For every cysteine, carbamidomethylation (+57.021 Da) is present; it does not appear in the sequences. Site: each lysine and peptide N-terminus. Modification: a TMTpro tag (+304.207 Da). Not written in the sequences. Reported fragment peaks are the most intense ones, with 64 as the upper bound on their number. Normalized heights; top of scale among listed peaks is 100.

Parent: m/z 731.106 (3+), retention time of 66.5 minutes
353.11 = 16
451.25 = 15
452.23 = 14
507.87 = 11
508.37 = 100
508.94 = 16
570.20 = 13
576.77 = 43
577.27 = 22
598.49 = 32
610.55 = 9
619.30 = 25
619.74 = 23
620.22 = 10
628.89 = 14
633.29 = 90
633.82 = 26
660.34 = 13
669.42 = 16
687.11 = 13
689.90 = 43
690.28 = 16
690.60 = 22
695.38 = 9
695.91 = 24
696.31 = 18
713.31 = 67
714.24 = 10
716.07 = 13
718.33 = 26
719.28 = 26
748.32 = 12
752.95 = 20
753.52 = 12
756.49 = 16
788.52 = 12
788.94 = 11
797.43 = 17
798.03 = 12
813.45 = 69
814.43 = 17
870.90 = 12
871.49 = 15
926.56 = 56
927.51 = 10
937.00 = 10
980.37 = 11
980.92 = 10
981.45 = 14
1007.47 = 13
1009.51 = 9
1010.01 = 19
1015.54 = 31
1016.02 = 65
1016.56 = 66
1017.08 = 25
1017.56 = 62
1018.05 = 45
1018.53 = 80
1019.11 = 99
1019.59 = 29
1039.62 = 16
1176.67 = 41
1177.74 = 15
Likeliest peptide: YKDHILGSAFK, confident, 99%
Modified residues: only the fixed ones
Formula: C84[13C]21H166N18[15N]6O25
Explained intensity: 40%
Backbone bonds with an ion: 8 of 10
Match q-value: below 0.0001
Source protein: Nucleoside ABC transporter, periplasmic nucleoside-binding protein (KY5_5017, A0A291QF21)
Location: 281-291
Organism: Streptomyces formicae
Neutral mass: 2190.296 Da
Peak assignments:
451.25  y1
508.37  b3(2+) or b8(3+)
576.77  b4(2+)
598.49  y2
633.29  b5(2+)
669.42  y3
689.90  b6(2+)
718.33  b7(2+)
752.95  b8-H2O(2+)
756.49  y4
788.52  b9-H2O(2+)
797.43  b9(2+)
813.45  y5
814.43  y5 M+1
871.49  b10(2+)
926.56  y6
927.51  y6 M+1
1015.54  b3
1039.62  y7
1176.67  y8
1177.74  y8 M+1

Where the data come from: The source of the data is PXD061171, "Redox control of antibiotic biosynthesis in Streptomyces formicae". Taxonomy: Streptomyces formicae. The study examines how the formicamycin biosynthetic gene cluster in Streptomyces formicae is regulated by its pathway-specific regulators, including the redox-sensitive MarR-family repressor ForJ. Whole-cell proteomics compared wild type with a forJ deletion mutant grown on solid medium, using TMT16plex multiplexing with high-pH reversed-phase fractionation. Experimental condition: material: whole-cell biomass; medium: SFM agar; time: 5 days growth. The peptides come from proteins digested with trypsin. How were the spectra acquired? On Orbitrap Eclipse, using CID. Fragment masses are of low resolution, good to about 0.5 m/z.